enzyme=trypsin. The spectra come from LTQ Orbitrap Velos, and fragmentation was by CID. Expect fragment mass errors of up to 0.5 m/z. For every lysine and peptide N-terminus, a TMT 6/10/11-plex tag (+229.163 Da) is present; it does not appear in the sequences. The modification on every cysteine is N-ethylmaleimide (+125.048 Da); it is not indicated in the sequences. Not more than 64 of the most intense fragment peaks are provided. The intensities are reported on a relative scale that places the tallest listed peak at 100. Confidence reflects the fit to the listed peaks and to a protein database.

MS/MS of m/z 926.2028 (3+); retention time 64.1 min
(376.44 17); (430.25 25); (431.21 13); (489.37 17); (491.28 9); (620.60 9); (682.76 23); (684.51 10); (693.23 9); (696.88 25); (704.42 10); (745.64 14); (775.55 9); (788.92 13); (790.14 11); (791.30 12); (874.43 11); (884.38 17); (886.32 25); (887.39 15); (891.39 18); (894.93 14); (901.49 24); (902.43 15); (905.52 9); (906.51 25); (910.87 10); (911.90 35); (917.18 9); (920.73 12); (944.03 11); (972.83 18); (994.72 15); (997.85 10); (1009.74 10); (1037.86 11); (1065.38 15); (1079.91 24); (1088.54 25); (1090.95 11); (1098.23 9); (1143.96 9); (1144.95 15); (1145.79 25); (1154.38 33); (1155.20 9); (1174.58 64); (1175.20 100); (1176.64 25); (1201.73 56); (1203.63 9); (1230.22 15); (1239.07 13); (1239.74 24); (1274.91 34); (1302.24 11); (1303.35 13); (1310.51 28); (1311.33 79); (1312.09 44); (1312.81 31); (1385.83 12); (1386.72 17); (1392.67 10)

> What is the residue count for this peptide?
Peptide length = 22 residues.

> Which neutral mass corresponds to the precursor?
2775.587 Da = 3 × (m/z − 1.00728).

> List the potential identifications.
AEPAFRPPPQAPSPVNTSTLLK
Estimated probability: 99%

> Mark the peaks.
- y1, 376.44
- y2, 489.37
- y6, 891.39
- y9, 1201.73
- y11, 1385.83
- y21 2+, 1239.07
- b2, 430.25
- b6, 901.49
- b11 2+, 696.88
- b13 2+, 788.92
- b18 2+, 1037.86
- b19 2+, 1088.54
- b20 2+, 1144.95
- b6-NH3, 884.38
- y20 2+ or b9-H2O, 1174.58
- b6 isotope, 902.43

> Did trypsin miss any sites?
Missed cleavages: none.

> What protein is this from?
DNA-directed RNA polymerase, mitochondrial (Polrmt, Q8BKF1), residues 326 to 347.

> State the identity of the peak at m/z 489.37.
It is y2 at m/z 489.37: the last 2 residues (LK), charge 1+.

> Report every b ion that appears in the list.
b2, b6, b11, b13, b18, b19 and b20.